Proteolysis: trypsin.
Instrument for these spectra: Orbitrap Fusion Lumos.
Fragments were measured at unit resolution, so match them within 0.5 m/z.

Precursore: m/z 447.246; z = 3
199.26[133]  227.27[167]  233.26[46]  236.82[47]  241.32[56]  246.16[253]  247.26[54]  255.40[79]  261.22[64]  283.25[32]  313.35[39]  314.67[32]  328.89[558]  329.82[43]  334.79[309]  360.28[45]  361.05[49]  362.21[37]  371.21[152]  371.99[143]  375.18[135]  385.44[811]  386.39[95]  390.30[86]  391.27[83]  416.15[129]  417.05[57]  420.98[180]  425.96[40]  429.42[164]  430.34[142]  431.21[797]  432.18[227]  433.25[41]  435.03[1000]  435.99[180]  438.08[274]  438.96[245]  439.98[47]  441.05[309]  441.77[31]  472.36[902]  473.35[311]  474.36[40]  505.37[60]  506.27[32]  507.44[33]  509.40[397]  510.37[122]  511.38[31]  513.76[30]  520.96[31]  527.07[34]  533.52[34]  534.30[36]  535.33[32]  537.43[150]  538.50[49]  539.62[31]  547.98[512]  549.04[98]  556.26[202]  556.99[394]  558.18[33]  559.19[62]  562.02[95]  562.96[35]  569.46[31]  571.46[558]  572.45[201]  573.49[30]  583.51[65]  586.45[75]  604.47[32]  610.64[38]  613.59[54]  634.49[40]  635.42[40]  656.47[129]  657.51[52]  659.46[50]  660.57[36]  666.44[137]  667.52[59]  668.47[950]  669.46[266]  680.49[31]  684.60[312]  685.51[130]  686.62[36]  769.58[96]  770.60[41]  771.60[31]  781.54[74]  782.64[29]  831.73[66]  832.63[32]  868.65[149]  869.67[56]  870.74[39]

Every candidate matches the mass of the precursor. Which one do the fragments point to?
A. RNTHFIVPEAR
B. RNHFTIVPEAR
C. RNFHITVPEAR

RNTHFIVPEAR, candidate A.

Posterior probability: 0.99
Assignments: 328.89 (b5^2+); 375.18 (y3); 385.44 (b6^2+); 435.03 (b7^2+); 472.36 (y4); 473.35 (y4 isotope); 509.40 (b4); 510.37 (b4 isotope); 547.98 (b9^2+); 571.46 (y5); 572.45 (y5 isotope); 656.47 (b5); 657.51 (b5 isotope); 684.60 (y6); 685.51 (y6 isotope); 769.58 (b6); 770.60 (b6 isotope); 868.65 (b7); 869.67 (b7 isotope)